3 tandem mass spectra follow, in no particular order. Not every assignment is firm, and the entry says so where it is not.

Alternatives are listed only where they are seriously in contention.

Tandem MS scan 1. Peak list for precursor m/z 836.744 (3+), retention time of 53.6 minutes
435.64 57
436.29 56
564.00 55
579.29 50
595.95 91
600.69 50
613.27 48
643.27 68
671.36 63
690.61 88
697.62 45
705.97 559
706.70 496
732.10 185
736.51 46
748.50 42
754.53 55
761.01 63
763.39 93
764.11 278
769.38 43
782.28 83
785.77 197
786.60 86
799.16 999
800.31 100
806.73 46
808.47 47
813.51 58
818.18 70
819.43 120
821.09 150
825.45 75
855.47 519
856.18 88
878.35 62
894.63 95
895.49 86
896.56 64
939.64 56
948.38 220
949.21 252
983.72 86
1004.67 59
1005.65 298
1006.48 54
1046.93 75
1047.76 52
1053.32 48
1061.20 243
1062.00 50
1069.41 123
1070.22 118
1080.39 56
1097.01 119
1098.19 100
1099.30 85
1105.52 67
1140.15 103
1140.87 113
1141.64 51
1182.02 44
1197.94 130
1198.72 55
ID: IDAAQNWLADPNGGPEGEEQIRGA - 90%
Observed mass: 2507.210 Da
Fragment ions:
613.27 → b6
705.97 → y14 2+
761.01 → b15 2+
763.39 → y15 2+
782.28 → b7-NH3
799.16 → y16 2+
825.45 → b16 2+
855.47 → y17 2+
948.38 → y18 2+
1005.65 → y19 2+
1046.93 → b20 2+
1069.41 → y20 2+
1140.87 → y22 2+
1197.94 → y23 2+

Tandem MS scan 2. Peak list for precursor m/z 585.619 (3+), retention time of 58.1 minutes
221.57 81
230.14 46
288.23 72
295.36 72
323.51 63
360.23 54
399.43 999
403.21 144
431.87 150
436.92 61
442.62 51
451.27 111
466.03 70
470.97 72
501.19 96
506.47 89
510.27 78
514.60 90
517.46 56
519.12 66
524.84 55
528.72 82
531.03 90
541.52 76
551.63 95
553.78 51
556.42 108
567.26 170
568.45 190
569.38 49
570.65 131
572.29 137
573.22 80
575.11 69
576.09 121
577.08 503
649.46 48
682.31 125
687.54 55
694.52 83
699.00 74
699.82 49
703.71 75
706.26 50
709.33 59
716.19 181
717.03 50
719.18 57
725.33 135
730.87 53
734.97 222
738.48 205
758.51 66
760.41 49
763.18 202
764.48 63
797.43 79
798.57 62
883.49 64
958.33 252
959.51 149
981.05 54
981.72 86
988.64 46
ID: C[+71.0371]LAFHDISPQAPTHF - 80% or anything else - 20%
Observed mass: 1753.835 Da
Fragment ions:
288.23 → b2
399.43 → y7 2+
442.62 → y8 2+
501.19 → y4
528.72 → b9 2+
572.29 → y5
682.31 → y6-H2O
699.00 → y12 2+
725.33 → y13-H2O 2+
758.51 → b6
797.43 → y7
958.33 → b8
959.51 → b8 iso1

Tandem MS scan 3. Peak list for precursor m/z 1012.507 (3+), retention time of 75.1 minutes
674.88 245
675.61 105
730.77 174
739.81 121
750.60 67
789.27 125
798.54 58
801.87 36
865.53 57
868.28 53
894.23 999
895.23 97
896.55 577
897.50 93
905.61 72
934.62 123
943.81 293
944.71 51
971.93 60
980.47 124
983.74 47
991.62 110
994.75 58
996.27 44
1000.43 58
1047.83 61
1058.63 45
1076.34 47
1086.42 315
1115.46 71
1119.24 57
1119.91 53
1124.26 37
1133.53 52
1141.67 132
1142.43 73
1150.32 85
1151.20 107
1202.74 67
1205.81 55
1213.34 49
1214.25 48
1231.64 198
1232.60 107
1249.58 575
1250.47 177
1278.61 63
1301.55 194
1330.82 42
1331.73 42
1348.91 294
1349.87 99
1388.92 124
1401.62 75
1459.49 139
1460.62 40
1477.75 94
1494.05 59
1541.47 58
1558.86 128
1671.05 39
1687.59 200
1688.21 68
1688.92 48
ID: YASIC[+71.0371]QQN[+0.9840]GIVPIVEPEILPDGDHDLK - 85% or anything else - 15%
Observed mass: 3034.499 Da
Fragment ions:
674.88 → y12 2+
739.81 → y13 2+
789.27 → y14 2+
865.53 → b7
894.23 → y16 2+
896.55 → y8
897.50 → y8 iso1
934.62 → y17-H2O 2+ or y25 3+
943.81 → y17 2+
980.47 → b8
1000.43 → y18 2+
1086.42 → y20 2+
1119.24 → b20 2+
1133.53 → b10-NH3
1150.32 → y21 2+
1231.64 → b11-H2O
1232.60 → b11-H2O iso1
1249.58 → b11
1250.47 → b11 iso1
1301.55 → y23 2+
1348.91 → y12 or y24-H2O 2+
1388.92 → b25 2+
1477.75 → y13
1558.86 → b14

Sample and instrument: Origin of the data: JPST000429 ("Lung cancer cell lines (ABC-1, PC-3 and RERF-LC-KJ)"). organism=Homo sapiens. Cleaved with trypsin. Setup: LTQ Orbitrap, CID. The fragment scans are low resolution (about ±0.5 m/z).